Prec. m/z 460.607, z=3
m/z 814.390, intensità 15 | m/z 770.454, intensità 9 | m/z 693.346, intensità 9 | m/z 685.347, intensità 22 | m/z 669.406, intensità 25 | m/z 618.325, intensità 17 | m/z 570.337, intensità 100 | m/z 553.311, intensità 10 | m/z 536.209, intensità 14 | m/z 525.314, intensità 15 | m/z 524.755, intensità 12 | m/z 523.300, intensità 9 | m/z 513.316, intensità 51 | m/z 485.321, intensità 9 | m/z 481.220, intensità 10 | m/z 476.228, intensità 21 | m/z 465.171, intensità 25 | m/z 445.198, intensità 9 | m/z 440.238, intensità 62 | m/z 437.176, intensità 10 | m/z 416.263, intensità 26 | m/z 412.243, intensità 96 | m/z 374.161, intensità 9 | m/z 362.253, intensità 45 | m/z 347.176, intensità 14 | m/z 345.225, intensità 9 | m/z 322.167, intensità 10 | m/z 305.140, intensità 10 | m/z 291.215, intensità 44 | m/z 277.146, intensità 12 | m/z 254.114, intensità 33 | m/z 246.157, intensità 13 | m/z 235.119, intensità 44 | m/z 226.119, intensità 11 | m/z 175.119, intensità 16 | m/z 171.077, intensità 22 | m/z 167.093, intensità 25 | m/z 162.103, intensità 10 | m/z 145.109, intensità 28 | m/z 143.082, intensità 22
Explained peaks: 291.215 -> y1 +K(+144.10); 362.253 -> y2 +A; 345.225 -> y2-NH3; 145.109 -> whole tag
Hits:
- (+144.10)-K(+144.10)TLEEEAK(+144.10) - 0.90
Mods: an iTRAQ 4-plex tag on the N-terminus, an iTRAQ 4-plex tag on K1 and an iTRAQ 4-plex tag on K8; Calculated monoisotopic mass: 1378.8033 Da; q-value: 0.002; Protein: Myosin-9 (MYH9, P35579); Residues: 1174-1181; Taxon: Homo sapiens

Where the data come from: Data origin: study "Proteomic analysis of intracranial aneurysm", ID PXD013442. Origin (species): Homo sapiens. Sample conditions: material: brain vessel tissue; groups in itraq mix: control and three intracranial aneurysm subgroups (pooled). The protein sample was treated with trypsin for digestion. Instrument = LTQ Orbitrap; fragmentation = HCD.